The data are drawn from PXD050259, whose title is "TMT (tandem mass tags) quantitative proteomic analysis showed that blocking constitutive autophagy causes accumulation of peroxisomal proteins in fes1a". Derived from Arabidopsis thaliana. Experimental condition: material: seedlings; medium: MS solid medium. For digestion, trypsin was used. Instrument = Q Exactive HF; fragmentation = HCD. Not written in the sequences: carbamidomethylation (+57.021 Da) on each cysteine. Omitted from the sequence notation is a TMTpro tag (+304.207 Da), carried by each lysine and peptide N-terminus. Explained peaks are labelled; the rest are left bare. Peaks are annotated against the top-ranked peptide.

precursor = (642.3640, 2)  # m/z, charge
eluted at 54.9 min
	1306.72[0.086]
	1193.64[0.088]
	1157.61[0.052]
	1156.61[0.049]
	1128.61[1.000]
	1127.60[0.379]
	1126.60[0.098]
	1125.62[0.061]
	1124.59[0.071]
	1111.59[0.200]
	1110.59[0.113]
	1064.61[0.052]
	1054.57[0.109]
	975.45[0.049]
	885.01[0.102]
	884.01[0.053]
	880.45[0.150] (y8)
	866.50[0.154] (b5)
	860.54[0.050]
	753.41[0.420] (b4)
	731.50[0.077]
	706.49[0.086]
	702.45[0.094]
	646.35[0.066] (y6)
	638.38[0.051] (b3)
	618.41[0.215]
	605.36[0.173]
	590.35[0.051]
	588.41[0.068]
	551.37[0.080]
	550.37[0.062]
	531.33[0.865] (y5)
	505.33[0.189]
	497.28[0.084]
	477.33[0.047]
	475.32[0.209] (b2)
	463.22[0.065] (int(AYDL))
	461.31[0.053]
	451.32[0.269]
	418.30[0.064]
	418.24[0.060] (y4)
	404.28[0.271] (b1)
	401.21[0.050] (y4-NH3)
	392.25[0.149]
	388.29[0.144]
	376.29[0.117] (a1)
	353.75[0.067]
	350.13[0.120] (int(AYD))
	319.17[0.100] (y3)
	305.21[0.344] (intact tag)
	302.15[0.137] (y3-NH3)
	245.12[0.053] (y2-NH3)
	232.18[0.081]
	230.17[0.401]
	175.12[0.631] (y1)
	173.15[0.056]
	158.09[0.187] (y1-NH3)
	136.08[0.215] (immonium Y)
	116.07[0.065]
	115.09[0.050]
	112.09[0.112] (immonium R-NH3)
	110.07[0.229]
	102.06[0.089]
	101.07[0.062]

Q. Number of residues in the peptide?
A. The peptide has 9 residues.

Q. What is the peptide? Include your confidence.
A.
1. VAYDLVGSR (fairly high)
Probable second peptide in the scan: SLLLENEDKVR [z=3] - 505.33 -> b2, 618.41 -> b3, 706.49 -> y3, 731.50 -> b4, 860.54 -> b5, 1193.64 -> y7, 1306.72 -> y8